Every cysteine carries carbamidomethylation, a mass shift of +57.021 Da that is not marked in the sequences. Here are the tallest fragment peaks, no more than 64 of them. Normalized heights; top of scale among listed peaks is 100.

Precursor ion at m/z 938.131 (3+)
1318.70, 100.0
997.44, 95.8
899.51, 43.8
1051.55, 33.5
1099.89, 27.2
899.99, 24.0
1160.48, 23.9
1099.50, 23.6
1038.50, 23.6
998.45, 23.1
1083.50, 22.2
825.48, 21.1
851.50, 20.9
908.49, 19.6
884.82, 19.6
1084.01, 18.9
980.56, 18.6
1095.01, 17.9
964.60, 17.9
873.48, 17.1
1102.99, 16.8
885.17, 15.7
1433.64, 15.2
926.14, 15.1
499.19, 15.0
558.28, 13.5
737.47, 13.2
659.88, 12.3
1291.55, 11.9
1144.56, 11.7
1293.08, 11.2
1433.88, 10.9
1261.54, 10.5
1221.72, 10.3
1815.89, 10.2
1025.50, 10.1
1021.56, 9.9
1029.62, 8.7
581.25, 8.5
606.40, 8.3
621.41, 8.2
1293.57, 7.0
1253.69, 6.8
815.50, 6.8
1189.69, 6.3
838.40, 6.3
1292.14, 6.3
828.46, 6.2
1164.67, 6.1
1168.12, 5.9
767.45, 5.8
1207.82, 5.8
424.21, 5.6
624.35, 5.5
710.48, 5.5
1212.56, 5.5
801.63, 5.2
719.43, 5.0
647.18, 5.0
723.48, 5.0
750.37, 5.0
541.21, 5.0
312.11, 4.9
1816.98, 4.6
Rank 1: AAPLATVINIGSVAGSETYPGGSGYTACK
Probability correct: 0.90
Other candidates: none
Chemical formula: C122H194N32O42S; Calculated monoisotopic mass: 2811.3749 Da; Intensity explained: 56%; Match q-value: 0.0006; Organism: Acidithiobacillus caldus; Stretches of unproven order: A1-A5, S12-V13, A14-E17, P20-A27, C28-K29
Labelled peaks:
  424.21 b5
  499.19 y10^2
  581.25 y11^2
  606.40 b7-H2O
  624.35 b7
  659.88 b15-H2O^2 or b15-NH3^2
  719.43 b8-H2O
  737.47 b8
  767.45 b17-H2O^2
  851.50 b9
  899.51 b19-H2O^2
  908.49 b19^2
  964.60 b10
  997.44 y10
  998.45 y10+i
  1021.56 b11
  1029.62 y21-H2O^2
  1038.50 y21^2
  1095.01 y22^2
  1144.56 y23^2
  1160.48 y11
  1189.69 b13-H2O
  1207.82 b13
  1221.72 y25-H2O^2
  1253.69 b27^2
  1261.54 y12
  1318.70 b15-NH3
  1815.89 b19
  1816.98 b19+i

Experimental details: The sample material stems from Acidithiobacillus caldus. Recorded for this sample: material: planktonic cells. The peptides come from proteins digested with trypsin. Instrument | LTQ Orbitrap Elite. MS2 resolution: low (0.5 m/z tolerance).